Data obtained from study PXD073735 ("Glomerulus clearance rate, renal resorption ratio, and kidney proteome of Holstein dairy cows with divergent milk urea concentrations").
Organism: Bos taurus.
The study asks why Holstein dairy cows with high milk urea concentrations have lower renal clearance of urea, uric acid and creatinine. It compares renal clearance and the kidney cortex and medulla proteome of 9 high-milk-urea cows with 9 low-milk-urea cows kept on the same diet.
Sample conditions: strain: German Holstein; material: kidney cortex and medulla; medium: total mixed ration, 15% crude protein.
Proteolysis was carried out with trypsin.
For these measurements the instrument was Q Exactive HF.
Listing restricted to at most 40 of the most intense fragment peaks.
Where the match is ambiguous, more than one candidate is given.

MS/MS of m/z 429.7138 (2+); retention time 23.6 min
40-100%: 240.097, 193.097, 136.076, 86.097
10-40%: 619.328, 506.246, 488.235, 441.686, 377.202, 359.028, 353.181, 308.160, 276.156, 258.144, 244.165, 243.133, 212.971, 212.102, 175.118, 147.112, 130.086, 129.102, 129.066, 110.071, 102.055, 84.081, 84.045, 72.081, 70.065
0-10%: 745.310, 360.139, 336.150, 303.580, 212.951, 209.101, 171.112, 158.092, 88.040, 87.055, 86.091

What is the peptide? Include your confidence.
1. (-17.03)-QQLETEK [99%]

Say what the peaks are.
86.097	imm. L/I
240.097	b2
84.045	a1
147.112	y1
129.102	y1-H2O
377.202	y3
84.081	imm. K-NH3
506.246	y4
619.328	y5
353.181	b3
488.235	y4-H2O
130.086	y1-NH3
258.144	y2-H2O
102.055	imm. E
212.102	a2
243.133	internal LE
276.156	y2
336.150	b3-NH3
360.139	internal ETE